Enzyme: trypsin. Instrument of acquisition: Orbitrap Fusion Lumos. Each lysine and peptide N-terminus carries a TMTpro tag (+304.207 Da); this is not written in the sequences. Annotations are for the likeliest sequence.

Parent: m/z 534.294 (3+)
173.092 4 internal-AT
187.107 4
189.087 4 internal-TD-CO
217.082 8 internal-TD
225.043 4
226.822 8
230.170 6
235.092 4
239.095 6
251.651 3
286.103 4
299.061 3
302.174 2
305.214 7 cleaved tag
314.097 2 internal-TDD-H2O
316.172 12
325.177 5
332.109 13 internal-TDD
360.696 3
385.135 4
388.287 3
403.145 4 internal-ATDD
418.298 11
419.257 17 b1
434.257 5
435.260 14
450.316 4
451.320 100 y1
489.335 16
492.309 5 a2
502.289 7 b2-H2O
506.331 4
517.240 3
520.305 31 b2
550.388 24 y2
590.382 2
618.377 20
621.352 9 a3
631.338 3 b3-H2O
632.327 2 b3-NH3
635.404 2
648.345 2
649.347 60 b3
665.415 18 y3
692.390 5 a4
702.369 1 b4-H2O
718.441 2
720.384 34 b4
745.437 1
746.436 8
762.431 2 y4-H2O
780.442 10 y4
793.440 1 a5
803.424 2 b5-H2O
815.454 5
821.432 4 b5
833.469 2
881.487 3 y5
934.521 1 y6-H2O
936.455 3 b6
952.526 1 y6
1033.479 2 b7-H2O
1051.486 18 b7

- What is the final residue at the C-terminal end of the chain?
  K (lysine).

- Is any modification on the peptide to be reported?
  No, none to report.

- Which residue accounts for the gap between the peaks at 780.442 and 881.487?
  The spacing comes out at 101.045. That corresponds to threonine (T), residue mass 101.048.

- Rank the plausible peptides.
  NTEATDDVK
Estimated confidence: secure

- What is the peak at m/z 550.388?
  m/z 550.388 represents y2, namely the last 2 residues (VK), charge 1+.

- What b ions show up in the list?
  b1, b2, b3, b4, b5, b6 and b7.

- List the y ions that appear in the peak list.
  y1, y2, y3, y4, y5 and y6.

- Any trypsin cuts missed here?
  Missed cleavages: none.